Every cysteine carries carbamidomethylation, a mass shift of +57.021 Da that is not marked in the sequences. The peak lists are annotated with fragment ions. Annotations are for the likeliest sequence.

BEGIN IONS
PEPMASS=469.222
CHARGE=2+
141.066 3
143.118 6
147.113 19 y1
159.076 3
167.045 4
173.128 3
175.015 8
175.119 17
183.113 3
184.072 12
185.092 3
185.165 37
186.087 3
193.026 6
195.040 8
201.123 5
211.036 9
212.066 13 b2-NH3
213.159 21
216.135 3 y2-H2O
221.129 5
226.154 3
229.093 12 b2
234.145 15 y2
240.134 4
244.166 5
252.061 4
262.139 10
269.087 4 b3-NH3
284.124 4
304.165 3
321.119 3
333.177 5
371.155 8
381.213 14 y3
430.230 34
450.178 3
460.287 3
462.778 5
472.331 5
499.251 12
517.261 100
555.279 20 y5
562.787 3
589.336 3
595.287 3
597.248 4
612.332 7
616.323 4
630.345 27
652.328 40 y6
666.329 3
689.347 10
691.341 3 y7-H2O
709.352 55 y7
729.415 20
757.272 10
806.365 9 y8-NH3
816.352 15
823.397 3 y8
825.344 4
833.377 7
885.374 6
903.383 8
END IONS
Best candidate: NNGPSSFSK (confidence 99%)
PTMs: none
Molecular formula: C39H60N12O15
Calculated mass: 936.4301 Da
Backbone bonds with an ion: 7 of 8
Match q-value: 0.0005
Organism: Homo sapiens
Measured neutral mass: 936.429 Da
Stretches of unproven order: none

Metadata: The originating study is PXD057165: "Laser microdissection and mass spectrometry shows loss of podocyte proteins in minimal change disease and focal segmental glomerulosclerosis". Sampled organism(s): Homo sapiens. Observational proteomic study comparing podocyte proteins in laser-microdissected glomeruli from kidney biopsies of adults with minimal change disease and primary focal segmental glomerulosclerosis against membranous nephropathy (proteinuric control) and time-zero kidney transplant biopsies (nonproteinuric control). Each case was processed and analysed separately by label-free LC-MS/MS. Experimental condition: material: kidney glomeruli (laser-microdissected, FFPE biopsy); clinical group: membranous nephropathy. Digestion: trypsin. Acquisition was done on Q Exactive.